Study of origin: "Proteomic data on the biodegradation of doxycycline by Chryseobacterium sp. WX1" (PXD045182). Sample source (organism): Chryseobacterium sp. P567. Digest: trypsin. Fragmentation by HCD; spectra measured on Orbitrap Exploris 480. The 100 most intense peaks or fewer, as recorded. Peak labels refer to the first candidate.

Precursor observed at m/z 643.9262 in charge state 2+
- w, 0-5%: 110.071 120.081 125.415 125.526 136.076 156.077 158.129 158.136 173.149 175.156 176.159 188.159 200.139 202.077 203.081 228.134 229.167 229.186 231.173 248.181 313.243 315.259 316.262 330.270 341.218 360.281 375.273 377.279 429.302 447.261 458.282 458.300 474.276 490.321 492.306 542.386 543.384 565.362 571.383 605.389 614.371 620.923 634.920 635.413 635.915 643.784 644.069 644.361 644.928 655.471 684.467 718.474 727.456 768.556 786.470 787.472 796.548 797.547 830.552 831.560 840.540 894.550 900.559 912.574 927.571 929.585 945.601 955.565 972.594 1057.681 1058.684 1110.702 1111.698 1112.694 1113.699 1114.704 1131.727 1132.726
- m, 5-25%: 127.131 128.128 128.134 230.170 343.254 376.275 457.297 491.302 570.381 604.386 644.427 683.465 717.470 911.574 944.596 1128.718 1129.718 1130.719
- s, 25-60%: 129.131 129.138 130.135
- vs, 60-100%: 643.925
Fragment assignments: y1 (376.275) | y2 (491.302) | y3 (604.386) | y4 (717.470) | y5 (830.552) | y6 (944.596) | b1 (343.254) | b2 (457.297) | b3 (570.381) | b4 (683.465) | b5 (796.548) | b6 (911.574) | y2-NH3 (474.276) | y6-NH3 (927.571) | b6-NH3 (894.550) | a1 (315.259) | a2 (429.302) | a3 (542.386) | a4 (655.471) | a5 (768.556) | precursor-H2O^2 (634.920) | precursor-NH3^2 (635.413) | precursor^2 (643.925) | internal NL-CO (200.139) | internal NL (228.134) | internal NLL (341.218) | intact tag (230.170) | tag reporter (127.131) | tag reporter (128.128) | tag reporter (128.134) | tag reporter (129.131) | tag reporter (129.138) | tag reporter (130.135) | intact tag M+1 (231.173) | a1 M+1 (316.262) | y1 M+1 (377.279) | b2 M+1 (458.300) | y2 M+1 (492.306) | a3 M+1 (543.384) | b3 M+1 (571.383) | y3 M+1 (605.389) | precursor-NH3^2 M+1 (635.915) | precursor^2 M+1 (644.427) | precursor^2 M+2 (644.928) | b4 M+1 (684.467) | y4 M+1 (718.474) | b5 M+1 (797.547) | y5 M+1 (831.560) | b6 M+1 (912.574) | y6 M+1 (945.601)
Assignment: [+229.1629]-LNLLLDK[+229.1629] (strong); [+229.1629]-LNIIIDK[+229.1629] (very weak)
I/L variants: identical fragment masses.
PTMs: a TMT 6/10/11-plex tag on the N-terminus and a TMT 6/10/11-plex tag on K7; Formula: C54[13C]8H109N11[15N]2O15; Monoisotopic mass: 1285.8375 Da; Precursor mass error: +0.3 ppm; Share of listed intensity explained: 84%; Residues the ladder does not order: none